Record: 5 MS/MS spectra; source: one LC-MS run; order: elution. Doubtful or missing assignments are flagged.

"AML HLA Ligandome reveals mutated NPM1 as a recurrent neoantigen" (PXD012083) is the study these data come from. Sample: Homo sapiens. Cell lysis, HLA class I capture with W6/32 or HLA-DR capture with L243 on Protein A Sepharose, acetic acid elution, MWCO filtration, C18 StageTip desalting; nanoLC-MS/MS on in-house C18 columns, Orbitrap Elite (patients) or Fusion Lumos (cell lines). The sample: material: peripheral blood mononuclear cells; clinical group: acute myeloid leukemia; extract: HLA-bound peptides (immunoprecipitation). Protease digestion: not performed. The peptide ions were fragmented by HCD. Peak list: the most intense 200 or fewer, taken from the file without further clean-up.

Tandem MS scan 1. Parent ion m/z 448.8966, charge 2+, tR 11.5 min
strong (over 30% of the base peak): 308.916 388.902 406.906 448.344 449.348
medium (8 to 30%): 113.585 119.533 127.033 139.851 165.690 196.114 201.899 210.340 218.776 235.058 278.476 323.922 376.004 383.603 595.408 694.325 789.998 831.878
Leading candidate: unknown
Observed mass: 895.779 Da

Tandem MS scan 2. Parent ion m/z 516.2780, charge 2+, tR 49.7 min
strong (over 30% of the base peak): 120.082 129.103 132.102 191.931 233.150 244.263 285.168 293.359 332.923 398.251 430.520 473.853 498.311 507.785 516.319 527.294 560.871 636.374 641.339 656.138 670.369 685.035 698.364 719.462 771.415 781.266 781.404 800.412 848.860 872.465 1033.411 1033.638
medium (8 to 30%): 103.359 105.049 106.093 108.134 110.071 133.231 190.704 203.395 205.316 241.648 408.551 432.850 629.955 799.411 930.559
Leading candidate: RQLENGTTL [99%]
Modifications: none; Explained intensity: 36%; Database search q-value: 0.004; Organism: Homo sapiens; Observed mass: 1030.541 Da
Interpreted peaks: y1+ 132.10 | y2+ 233.15 | b2+ 285.17 | b3+ 398.25 | b4+ 527.29 | b5+ 641.34 | a6+ 670.37 | b6+ 698.36 | a7+ 771.42 | b7-H2O+ 781.40 | b7+ 799.41

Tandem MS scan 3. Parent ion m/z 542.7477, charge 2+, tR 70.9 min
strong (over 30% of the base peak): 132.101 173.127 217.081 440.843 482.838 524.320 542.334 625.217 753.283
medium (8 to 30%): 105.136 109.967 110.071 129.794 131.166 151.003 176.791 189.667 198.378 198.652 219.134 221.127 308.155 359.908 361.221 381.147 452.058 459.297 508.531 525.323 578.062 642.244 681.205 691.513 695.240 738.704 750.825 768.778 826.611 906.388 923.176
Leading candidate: no reliable match
Observed mass: 1083.481 Da

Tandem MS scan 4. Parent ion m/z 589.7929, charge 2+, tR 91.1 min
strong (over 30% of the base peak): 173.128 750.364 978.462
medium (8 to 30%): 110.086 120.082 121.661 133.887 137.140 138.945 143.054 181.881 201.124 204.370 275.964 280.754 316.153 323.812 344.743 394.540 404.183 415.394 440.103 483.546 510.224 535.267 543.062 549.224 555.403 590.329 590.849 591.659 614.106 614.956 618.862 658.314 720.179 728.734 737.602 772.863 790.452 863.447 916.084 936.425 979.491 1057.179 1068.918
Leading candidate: SIDISQSRSW [90%]
Modifications: none; Explained intensity: 38%; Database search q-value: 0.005; Organism: Homo sapiens; Observed mass: 1177.571 Da
Interpreted peaks: a2+ 173.13 | b2+ 201.12 | b3+ 316.15 | y4+ 535.27 | y6+ 750.36 | y7+ 863.45 | y8+ 978.46

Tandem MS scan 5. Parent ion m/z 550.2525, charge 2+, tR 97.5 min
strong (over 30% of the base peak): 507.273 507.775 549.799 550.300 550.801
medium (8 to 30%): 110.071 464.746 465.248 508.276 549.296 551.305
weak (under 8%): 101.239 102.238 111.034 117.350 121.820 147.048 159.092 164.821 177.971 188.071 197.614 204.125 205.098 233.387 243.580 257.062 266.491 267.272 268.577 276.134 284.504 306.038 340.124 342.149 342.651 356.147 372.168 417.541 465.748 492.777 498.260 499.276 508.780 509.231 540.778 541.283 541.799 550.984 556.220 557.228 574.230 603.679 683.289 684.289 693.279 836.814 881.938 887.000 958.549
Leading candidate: DSHFSHLAW [85%]
Modifications: none; Explained intensity: 6%; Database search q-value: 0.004; Organism: Homo sapiens; Observed mass: 1098.490 Da
Interpreted peaks: imm. H 110.07 | imm. W 159.09 | y1+ 205.10 | y2+ 276.13 | b3+ 340.12 | b6++ 356.15 | b5-H2O+ 556.22 | b5+ 574.23 | b6-H2O+ 693.28